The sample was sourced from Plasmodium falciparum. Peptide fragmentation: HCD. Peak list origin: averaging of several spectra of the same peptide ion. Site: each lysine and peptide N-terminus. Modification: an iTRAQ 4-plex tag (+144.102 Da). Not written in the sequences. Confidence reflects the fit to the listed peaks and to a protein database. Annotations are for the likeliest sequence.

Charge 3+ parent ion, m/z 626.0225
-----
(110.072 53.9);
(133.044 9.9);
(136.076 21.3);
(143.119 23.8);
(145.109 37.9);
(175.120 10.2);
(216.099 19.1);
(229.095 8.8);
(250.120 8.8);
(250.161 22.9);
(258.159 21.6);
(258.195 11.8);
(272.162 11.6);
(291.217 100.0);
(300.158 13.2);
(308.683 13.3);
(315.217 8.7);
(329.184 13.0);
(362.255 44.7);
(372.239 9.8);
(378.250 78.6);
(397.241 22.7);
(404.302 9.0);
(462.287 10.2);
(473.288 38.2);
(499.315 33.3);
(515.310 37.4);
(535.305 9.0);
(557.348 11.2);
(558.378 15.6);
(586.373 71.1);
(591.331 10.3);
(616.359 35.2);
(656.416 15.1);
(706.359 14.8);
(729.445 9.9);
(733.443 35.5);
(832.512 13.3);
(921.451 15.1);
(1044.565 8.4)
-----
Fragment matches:
291.217  y1 +K
378.250  y2 +S
515.310  y3 +H
258.159  y3^2
616.359  y4 +T
308.683  y4^2
729.445  y5 +L
1044.565  y8 +NNS
258.195  b1 +I
473.288  b3 +TN
586.373  b4 +L
733.443  b5 +F
832.512  b6 +V
558.378  a4
216.099  internal-TN
229.095  internal-NN
329.184  internal-TNL
110.072  immonium H
145.109  whole tag
Match: ITNLFVNNSLTHSK
Assignment confidence: very high
PTMs: only the fixed ones | Calculated mass: 1875.0458 Da